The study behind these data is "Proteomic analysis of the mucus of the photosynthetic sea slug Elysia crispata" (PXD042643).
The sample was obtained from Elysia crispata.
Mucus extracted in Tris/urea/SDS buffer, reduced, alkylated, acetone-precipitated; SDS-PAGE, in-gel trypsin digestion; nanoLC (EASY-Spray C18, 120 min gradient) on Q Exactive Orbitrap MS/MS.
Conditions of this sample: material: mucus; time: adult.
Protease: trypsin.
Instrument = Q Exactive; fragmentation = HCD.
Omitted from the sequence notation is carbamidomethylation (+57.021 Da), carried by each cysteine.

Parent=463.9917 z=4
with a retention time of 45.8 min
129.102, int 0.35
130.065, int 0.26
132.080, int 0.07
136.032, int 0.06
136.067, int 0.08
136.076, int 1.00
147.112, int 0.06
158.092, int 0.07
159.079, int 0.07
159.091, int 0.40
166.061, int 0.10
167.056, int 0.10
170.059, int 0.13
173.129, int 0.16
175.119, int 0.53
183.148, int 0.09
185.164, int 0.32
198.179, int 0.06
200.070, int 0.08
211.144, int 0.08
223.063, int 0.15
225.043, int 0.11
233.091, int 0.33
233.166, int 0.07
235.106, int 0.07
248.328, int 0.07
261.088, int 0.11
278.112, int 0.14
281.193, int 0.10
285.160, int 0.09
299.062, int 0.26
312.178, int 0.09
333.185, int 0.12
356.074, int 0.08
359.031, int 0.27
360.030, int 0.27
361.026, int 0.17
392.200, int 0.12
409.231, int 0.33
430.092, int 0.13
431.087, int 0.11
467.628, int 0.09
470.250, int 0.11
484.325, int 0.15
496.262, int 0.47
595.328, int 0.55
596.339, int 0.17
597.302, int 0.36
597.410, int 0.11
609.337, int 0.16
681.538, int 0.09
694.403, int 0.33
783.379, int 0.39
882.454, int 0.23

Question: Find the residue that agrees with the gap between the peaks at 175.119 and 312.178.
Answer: Observed difference: 137.059. Matching residue: histidine (H). Residue mass: 137.059.

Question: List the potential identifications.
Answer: YNPLRDDWVVVSPHR
Chance of being right: 0.99

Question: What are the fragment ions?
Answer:
ion	m/z
imm(Y)	136.076
y1-NH3	158.092
imm(W)	159.091
y1	175.119
b2-NH3	261.088
b2	278.112
y2	312.178
y3-NH3	392.200
y3	409.231
y4	496.262
y5	595.328
int PLRDD	597.302
y6	694.403
int PLRDDW	783.379

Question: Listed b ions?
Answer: b2.

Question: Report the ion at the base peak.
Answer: For m/z 136.076, the assignment is imm(Y): the immonium ion of tyrosine.

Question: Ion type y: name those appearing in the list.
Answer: y1, y2, y3, y4, y5 and y6.

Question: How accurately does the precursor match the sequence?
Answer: Taking 463.9918 as the calculated m/z, the error equals -0.2 ppm.